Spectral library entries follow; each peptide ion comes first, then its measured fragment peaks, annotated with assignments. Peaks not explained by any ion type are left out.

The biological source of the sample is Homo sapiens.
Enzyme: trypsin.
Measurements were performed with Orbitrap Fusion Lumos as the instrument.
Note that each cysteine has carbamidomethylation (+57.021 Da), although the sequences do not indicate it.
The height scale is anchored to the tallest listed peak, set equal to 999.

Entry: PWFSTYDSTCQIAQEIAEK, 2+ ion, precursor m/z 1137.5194
256.144	542	a2
284.138	999	b2
347.192	341	y3
431.206	353	b3
460.273	193	y4
518.236	139	b4
589.316	253	y5
717.377	222	y6
788.415	403	y7
897.378	218	b7
1377.659	250	y12
1492.695	411	y13
1655.738	167	y14
ID confidence: 99%

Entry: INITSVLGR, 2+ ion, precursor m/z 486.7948
175.118	79	y1
187.144	25	int. IT-CO
200.139	218	a2
211.107	165	b2-NH3
215.114	19	y2-NH3
215.138	54	int. IT
228.134	841	b2
232.140	64	y2
328.198	43	y3-NH3
329.181	27	int. NIT
341.217	52	b3
345.224	99	y3
401.238	19	int. ITSV
425.239	49	b4-NH3
444.292	112	y4
531.324	582	y5
614.359	33	y6-H2O
632.372	999	y6
727.446	30	y7-H2O
745.456	733	y7
842.470	65	y8-NH3
859.497	374	y8
ID confidence: 99%

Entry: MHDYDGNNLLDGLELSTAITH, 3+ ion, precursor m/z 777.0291
156.077	298	y1
239.114	196	y2-H2O
257.124	560	y2
269.107	129	b2
286.140	140	int. LDG
370.209	109	y3
373.209	100	int. LSTA
441.244	142	y4
465.655	109	b8-NH3^2
474.169	267	b8^2
542.291	158	y5
629.326	450	y6
662.226	122	b5
742.409	265	y7
833.292	243	b7
871.450	316	y8
930.306	152	b8-NH3
947.330	999	b8
1041.553	131	y10
1060.410	431	b9
1156.574	258	y11
1173.512	103	b10
1269.657	194	y12
1345.545	188	b12
ID confidence: 99%

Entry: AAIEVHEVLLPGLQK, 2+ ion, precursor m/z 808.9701
147.113	204	y1
155.081	135	int. PG
256.165	110	b3
257.162	106	y2-H2O
258.145	153	y2-NH3
267.108	99	int. HE
268.165	97	int. LPG
275.171	101	y2
366.175	94	int. EVH
385.209	228	b4
396.225	179	int. PGLQ
479.261	90	int. IEVH
542.330	999	y5
567.335	141	y10^2
621.335	146	b6
655.411	155	y6
750.376	222	b7
768.497	105	y7
849.442	409	b8
867.569	179	y8
962.528	446	b9
996.607	234	y9
1075.611	378	b10
1133.666	351	y10
1229.684	82	b12
1232.740	97	y11
ID confidence: 99%